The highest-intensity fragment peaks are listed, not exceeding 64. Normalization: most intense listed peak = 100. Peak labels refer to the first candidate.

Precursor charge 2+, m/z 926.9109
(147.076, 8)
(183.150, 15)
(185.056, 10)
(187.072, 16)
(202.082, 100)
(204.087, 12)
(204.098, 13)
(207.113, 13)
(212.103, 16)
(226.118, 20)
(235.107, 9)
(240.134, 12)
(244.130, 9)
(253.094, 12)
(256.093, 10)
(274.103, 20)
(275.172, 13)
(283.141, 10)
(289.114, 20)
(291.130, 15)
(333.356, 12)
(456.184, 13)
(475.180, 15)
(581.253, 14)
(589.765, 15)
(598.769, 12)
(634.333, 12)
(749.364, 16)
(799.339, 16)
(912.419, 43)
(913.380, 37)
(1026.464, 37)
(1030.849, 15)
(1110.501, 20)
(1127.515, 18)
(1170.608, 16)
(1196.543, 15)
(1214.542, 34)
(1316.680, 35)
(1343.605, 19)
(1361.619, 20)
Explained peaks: 204.098 y2 +NA | 291.130 y3 +S | 634.333 b6 | 749.364 b7 +D | 912.419 b8 +Y | 1026.464 b9 +N | 1127.515 b10 +T | 1214.542 b11 +S | 1361.619 b12 +F | 187.072 y2-NH3 | 274.103 y3-NH3 | 475.180 y5-NH3 | 1110.501 b10-NH3 | 1196.543 b11-H2O | 598.769 b11-H2O²⁺ | 1343.605 b12-H2O | 183.150 a2 | 202.082 int. SN | 207.113 int. SF-CO | 212.103 int. PN | 235.107 int. SF | 253.094 int. HD | 283.141 int. PNA | 289.114 int. SNS
Proposed peptides:
1) LPNATHDYNTSFSNSNA (99%)
Molecular formula: C78H113N23O30
Error: +2.6 ppm
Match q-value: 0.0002
Protein's organism: Mus musculus
Residues the ladder does not order: L1-H6, S13-N14, N16-A17

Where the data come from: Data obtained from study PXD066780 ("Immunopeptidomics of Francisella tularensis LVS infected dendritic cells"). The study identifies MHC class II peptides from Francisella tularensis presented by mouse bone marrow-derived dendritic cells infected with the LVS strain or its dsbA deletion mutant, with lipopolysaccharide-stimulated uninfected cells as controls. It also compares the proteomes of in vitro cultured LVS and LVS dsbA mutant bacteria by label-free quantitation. Data were acquired on peptides that had not been treated with a protease. The data come from Q Exactive.